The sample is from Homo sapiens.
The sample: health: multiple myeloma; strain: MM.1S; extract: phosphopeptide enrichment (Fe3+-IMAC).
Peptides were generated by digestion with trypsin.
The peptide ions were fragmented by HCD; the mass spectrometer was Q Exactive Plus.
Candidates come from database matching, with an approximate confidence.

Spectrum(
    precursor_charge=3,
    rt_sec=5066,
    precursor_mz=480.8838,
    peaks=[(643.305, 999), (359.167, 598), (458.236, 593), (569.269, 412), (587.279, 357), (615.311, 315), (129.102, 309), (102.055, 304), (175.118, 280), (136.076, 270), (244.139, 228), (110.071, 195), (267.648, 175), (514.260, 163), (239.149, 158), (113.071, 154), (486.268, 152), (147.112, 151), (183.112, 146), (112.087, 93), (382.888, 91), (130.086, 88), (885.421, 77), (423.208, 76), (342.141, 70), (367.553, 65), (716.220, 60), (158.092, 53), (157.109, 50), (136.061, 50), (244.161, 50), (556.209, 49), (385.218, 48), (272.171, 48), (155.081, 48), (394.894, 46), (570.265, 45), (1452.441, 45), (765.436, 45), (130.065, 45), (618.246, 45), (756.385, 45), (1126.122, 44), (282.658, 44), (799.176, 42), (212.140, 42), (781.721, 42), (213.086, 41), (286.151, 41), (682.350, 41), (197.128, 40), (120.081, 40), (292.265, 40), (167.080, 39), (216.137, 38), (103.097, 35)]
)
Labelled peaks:
| m/z | ion |
|---|---|
| 175.118 | y_1 |
| 556.209 | y_4 |
| 385.218 | b_3 |
| 514.260 | b_4 |
| 643.305 | b_5 |
| 756.385 | b_6 |
| 885.421 | b_7 |
| 157.109 | y_1-H2O |
| 158.092 | y_1-NH3 |
| 244.139 | y_2-H3PO4 |
| 359.167 | y_3-H3PO4 |
| 458.236 | y_4-H3PO4 |
| 587.279 | y_5-H3PO4 |
| 239.149 | b_2-NH3 |
| 486.268 | a_4 |
| 615.311 | a_5 |
| 286.151 | int(RE) |
| 102.055 | imm. E |
| 112.087 | imm. R-NH3 |
Top candidate: VREEEIEVDS[Phospho]R
Conf.: 0.99
Runners-up: none found
Mods: phosphorylation on S10
Chemical formula: C55H94N17O26P
Share of listed intensity explained: 59%
Bond coverage: 6 of 10
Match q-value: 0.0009
Source protein: Nucleolar and coiled-body phosphoprotein 1 (NOLC1, Q14978)
Location: 628-638
Neutral mass: 1439.630 Da
Order taken from the database: V1-E3, V8-S10